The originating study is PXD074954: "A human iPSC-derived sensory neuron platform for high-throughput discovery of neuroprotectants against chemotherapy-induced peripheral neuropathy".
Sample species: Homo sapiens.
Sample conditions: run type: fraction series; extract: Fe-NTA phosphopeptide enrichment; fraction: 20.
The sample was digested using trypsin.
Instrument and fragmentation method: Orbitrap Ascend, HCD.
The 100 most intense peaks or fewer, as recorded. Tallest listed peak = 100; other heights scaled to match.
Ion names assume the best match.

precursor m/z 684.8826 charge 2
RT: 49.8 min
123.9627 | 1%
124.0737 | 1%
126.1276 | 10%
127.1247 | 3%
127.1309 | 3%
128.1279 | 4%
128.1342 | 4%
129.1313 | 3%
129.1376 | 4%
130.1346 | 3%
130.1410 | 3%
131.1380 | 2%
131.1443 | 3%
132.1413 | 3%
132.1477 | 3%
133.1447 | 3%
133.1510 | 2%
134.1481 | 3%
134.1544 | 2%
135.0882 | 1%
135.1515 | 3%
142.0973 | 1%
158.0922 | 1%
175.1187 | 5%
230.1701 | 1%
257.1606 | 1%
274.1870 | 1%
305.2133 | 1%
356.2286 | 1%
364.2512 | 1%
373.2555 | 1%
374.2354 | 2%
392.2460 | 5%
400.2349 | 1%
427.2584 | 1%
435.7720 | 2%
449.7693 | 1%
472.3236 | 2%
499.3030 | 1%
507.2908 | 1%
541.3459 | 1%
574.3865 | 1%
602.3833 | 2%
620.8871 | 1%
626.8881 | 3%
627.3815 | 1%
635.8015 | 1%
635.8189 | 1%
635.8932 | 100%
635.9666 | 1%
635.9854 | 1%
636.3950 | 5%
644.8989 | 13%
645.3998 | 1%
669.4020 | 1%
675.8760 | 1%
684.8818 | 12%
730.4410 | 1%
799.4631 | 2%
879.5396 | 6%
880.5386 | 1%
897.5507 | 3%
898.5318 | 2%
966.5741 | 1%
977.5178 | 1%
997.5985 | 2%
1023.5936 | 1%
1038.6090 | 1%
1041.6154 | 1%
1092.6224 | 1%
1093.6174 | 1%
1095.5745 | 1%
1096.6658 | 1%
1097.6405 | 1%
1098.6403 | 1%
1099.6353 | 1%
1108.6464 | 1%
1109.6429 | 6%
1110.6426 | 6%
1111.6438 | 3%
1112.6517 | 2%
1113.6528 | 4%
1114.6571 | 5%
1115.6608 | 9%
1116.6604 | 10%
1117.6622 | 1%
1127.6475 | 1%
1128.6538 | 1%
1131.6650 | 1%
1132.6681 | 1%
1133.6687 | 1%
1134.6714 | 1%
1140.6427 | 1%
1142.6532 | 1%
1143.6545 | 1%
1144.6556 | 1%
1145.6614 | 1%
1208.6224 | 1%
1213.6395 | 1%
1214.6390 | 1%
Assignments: y(1) 175.1187, y(2) 274.1870, y(3) 373.2555, y(4) 472.3236, y(8) 977.5178, b(1) 392.2460, b(3) 602.3833, b(4) 730.4410, b(7) 1095.5745, y(1)-NH3 158.0922, y(2)-NH3 257.1606, y(3)-NH3 356.2286, y(5)-H3PO4 541.3459, y(6)-H3PO4 669.4020, y(8)-H3PO4 879.5396, b(5)-H3PO4 799.4631, b(6)-H3PO4 898.5318, b(7)-H3PO4 997.5985, b(8)-H3PO4 1096.6658, a(1) 364.2512, a(3) 574.3865, parent-H3PO4++ 635.8932, parent-H2O++ 675.8760, parent++ 684.8818, cleaved tag 305.2133, reporter 126.1276, reporter 127.1247, reporter 127.1309, reporter 128.1279, reporter 128.1342, reporter 129.1313, reporter 129.1376, reporter 130.1346, reporter 130.1410, reporter 131.1380, reporter 131.1443, reporter 132.1413, reporter 132.1477, reporter 133.1447, reporter 133.1510, reporter 134.1481, reporter 134.1544, reporter 135.1515, parent-H3PO4++ iso1 636.3950, y(8)-H3PO4 iso1 880.5386
Peptide: [TMTpro]-SPLQS[Phospho]VVVR - 98%
Modified residues: a TMTpro tag on the N-terminus and phosphorylation on S5
Precursor error: +0.6 ppm
Backbone bonds with an ion: 7 of 8
Neutral mass: 1367.751 Da
Stretches of unproven order: P2-L3